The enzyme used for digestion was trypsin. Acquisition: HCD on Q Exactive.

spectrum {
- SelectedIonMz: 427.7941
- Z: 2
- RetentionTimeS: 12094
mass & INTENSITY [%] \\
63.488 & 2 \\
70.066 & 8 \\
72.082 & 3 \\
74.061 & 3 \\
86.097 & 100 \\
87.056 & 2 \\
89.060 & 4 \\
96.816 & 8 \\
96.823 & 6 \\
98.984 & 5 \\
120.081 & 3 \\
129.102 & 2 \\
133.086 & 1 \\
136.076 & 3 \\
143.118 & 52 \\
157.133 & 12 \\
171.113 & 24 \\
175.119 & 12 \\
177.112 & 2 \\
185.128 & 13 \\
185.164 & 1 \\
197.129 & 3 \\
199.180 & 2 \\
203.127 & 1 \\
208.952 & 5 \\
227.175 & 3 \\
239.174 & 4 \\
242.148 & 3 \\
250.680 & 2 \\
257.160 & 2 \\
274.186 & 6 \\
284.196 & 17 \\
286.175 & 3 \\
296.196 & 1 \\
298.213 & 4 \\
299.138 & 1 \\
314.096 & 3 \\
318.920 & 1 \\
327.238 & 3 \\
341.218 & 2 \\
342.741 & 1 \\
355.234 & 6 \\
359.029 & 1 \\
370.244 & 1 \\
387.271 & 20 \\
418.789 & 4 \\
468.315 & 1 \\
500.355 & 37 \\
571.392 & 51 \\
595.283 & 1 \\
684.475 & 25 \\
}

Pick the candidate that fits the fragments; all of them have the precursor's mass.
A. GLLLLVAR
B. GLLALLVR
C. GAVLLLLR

Option: B; peptide: GLLALLVR.

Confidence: 99%
Marked peaks: 175.119 [y1+]; 274.186 [y2+]; 387.271 [y3+]; 500.355 [y4+]; 250.680 [y4++]; 571.392 [y5+]; 684.475 [y6+]; 342.741 [y6++]; 171.113 [b2+]; 284.196 [b3+]; 355.234 [b4+]; 468.315 [b5+]; 257.160 [y2-NH3+]; 370.244 [y3-NH3+]; 143.118 [a2+]; 327.238 [a4+]; 418.789 [parent-H2O++]; 157.133 [int LA-CO]; 185.128 [int LA]; 199.180 [int LL-CO]; 227.175 [int LL]; 298.213 [int LLA]; 72.082 [imm. V]; 86.097 [imm. L/I]